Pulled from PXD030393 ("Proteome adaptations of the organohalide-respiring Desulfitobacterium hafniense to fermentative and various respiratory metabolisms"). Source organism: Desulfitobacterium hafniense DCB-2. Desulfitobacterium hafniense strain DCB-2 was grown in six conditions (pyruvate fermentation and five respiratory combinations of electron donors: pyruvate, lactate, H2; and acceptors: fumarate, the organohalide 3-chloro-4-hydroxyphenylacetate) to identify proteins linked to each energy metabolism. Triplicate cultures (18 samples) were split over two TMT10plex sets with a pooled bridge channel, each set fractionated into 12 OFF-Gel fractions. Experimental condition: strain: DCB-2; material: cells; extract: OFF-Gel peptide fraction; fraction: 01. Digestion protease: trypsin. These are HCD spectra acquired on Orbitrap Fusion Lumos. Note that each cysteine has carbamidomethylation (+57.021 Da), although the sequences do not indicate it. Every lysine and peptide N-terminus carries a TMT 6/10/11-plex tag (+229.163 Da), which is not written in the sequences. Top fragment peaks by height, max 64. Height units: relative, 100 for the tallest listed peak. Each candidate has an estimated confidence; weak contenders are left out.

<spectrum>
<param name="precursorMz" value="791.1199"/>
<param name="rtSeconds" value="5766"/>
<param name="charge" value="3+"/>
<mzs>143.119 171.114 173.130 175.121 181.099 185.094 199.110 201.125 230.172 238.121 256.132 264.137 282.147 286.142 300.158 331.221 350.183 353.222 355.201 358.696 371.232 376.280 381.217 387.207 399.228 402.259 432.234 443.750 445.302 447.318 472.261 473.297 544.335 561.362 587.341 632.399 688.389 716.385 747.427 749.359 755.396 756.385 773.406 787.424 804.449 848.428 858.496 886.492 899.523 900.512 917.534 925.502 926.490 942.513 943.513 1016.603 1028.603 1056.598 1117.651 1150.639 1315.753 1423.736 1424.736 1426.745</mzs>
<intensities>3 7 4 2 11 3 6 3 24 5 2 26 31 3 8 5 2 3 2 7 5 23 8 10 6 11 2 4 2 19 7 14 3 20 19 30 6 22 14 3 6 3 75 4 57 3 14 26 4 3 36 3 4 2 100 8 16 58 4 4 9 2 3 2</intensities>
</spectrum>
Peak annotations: {"376.28": "y1", "447.32": "y2", "561.36": "y3", "632.40": "y4", "747.43": "y5", "804.45": "y6", "917.53": "y7", "1016.60": "y8", "1117.65": "y9", "1315.75": "y11", "331.22": "b1", "402.26": "b2", "473.30": "b3", "587.34": "b4", "716.39": "b5", "773.41": "b6", "886.49": "b7", "943.51": "b8", "1056.60": "b9", "544.34": "y3-NH3", "787.42": "y6-NH3", "899.52": "y7-H2O", "900.51": "y7-NH3", "755.40": "b6-H2O", "756.39": "b6-NH3", "925.50": "b8-H2O", "926.49": "b8-NH3", "445.30": "a3", "688.39": "a5", "858.50": "a7", "1028.60": "a9", "143.12": "int. GI-CO", "171.11": "int. GI", "173.13": "int. TV-CO", "181.10": "int. PT-H2O", "199.11": "int. PT", "201.13": "int. TV", "282.15": "int. EGI-H2O", "286.14": "int. IGD", "300.16": "int. EGI", "371.23": "int. TVIG", "399.23": "int. PTTV", "230.17": "cleaved tag"}
Candidates, best first:
1. TAANEGIGLPTTVIGDANAK | 99%
Modifications: only the fixed ones
Calculated mass: 2370.3160 Da
Precursor mass error: +9.2 ppm
Explained intensity: 87%
Bond coverage: 18 of 19
Protein match: Basic membrane lipoprotein (Dhaf_2259, B8FSS9)
Protein's organism: Desulfitobacterium hafniense
Neutral mass: 2370.338 Da
Order not shown by the fragments: P10-T11